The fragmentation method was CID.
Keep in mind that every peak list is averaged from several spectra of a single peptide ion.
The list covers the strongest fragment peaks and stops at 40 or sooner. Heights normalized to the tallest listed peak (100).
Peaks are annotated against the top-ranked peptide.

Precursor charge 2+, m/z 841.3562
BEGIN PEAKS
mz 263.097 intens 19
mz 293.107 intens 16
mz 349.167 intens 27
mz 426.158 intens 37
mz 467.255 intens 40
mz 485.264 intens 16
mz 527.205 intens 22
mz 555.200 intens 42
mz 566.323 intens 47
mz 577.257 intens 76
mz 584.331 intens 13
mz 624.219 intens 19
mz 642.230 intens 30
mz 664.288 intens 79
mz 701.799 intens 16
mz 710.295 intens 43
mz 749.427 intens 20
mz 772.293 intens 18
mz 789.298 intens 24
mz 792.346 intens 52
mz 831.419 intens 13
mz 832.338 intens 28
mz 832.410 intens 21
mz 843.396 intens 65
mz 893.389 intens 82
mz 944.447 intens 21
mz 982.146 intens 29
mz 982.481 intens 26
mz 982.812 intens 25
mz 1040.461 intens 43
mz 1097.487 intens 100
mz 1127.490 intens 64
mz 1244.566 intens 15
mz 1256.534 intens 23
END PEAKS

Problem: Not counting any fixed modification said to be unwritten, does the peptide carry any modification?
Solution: No reportable modification.

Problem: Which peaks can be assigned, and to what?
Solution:
349.167,y3
577.257,y5
664.288,y6
792.346,y7
893.389,y8
1040.461,y9
1127.490,y10
1256.534,y11
710.295,y12^2+
263.097,b2
426.158,b3
555.200,b4
642.230,b5
789.298,b6
624.219,b5-H2O
527.205,a4
832.338,precursor-H2O^2+
293.107,YE internal

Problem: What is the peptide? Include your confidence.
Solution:
  FDYESFTQSPMSDK (0.99)

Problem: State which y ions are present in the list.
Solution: y3, y5, y6, y7, y8, y9, y10, y11 and y12.

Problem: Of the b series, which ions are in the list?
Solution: b2, b3, b4, b5 and b6.

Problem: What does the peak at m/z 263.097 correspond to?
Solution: The signal at m/z 263.097 is annotated b2: the first 2 residues (FD), charge 1+.